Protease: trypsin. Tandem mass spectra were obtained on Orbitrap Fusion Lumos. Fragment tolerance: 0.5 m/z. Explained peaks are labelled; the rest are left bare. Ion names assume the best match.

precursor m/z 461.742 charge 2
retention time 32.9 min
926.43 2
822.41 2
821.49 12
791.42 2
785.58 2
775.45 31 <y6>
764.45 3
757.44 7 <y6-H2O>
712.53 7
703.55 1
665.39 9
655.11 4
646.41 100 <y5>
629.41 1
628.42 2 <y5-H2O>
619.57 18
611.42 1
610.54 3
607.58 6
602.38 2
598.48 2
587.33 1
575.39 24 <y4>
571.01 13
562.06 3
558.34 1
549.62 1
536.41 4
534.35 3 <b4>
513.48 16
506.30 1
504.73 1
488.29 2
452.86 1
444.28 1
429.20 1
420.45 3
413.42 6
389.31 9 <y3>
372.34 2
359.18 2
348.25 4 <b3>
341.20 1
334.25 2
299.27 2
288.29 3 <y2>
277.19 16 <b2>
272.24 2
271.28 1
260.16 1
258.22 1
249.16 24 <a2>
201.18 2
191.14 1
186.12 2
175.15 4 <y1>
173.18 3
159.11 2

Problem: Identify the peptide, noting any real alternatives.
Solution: FEAWTLR
Posterior probability: 99%
Runners-up: -